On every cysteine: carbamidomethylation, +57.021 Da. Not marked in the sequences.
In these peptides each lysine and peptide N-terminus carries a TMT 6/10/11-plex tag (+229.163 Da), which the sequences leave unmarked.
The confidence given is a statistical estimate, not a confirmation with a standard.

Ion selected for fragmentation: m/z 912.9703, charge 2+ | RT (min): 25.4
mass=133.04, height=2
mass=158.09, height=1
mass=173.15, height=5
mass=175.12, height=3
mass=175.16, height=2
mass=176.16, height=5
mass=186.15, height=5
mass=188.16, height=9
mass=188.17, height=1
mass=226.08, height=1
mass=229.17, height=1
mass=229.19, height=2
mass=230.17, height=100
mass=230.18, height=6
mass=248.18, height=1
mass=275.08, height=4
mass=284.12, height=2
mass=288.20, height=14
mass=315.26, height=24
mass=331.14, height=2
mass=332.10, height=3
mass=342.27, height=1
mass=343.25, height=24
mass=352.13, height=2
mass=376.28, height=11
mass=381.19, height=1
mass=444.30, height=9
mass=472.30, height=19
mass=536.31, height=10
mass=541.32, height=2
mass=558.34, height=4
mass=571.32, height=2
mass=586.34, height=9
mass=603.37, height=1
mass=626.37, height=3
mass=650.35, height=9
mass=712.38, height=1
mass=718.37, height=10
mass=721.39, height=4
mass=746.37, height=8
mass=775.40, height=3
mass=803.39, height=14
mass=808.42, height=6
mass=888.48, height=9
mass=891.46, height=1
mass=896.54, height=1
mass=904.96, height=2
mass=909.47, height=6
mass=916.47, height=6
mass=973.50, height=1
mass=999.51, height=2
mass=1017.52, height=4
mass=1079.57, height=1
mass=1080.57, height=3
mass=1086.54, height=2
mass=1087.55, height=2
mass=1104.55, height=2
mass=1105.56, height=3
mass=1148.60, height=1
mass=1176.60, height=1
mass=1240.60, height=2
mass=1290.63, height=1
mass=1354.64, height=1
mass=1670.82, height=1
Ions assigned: [(376.28, "y1+ +K"), (536.31, "y2+ +C"), (650.35, "y3+ +N"), (721.39, "y4+ +A"), (808.42, "y5+ +S"), (909.47, "y6+ +T"), (1079.57, "y8+ +GI"), (343.25, "b1+ +L"), (472.30, "b2+ +E"), (586.34, "b3+ +N"), (746.37, "b4+ +C"), (803.39, "b5+ +G"), (916.47, "b6+ +I"), (1017.52, "b7+ +T"), (1104.55, "b8+ +S"), (891.46, "y6-H2O+"), (999.51, "b7-H2O+"), (1086.54, "b8-H2O+"), (315.26, "a1+"), (444.30, "a2+"), (558.34, "a3+"), (718.37, "a4+"), (775.40, "a5+"), (888.48, "a6+"), (275.08, "int(NC)"), (331.14, "int(CGI)"), (332.10, "int(NCG)"), (133.04, "immonium C(cam)"), (230.17, "intact tag"), (1087.55, "b8-H2O+ M+1"), (1105.56, "b8+ M+1")]
Proposed peptide: LENCGITSANCK
How sure: confident
Modified residues: only the fixed ones
Molecular formula: C69[13C]8H131N19[15N]2O25S2
Calculated mass: 1823.9275 Da
Error: -0.8 ppm
Share of listed intensity explained: 78%
Bonds covered: 11 of 11
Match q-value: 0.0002
Protein: Ribonuclease inhibitor (Rnh1, P29315)
Position in protein: 201-212
Order not fixed by the main ion series: none

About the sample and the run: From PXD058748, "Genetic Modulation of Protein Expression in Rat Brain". Derived from Rattus norvegicus. The peptides result from digestion with trypsin. How were the spectra acquired? On Orbitrap Fusion, using HCD.